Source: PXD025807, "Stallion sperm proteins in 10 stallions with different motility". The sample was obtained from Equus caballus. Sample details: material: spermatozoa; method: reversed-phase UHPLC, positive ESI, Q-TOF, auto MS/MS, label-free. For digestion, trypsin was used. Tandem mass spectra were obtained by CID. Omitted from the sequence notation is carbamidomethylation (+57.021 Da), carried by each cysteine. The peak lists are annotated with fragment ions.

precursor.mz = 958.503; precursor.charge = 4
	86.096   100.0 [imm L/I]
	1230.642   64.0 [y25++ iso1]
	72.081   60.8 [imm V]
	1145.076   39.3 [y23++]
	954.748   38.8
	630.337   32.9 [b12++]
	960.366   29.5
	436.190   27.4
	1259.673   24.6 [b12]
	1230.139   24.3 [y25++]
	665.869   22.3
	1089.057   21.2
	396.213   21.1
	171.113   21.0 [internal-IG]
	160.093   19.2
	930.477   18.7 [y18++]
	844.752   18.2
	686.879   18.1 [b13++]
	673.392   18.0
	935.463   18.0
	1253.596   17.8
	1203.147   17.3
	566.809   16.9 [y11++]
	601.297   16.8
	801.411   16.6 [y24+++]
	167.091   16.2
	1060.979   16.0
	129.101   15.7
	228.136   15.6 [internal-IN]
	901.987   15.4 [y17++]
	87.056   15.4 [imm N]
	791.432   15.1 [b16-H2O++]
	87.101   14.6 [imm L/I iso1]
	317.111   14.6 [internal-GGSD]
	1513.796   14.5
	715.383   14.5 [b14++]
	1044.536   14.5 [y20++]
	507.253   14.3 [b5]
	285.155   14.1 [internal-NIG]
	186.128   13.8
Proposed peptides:
1. GYTGKPITDVINIGIGGSDLGPLMVTEALKPYSSGGPR - uncertain, 60%
Neutral mass: 3829.983 Da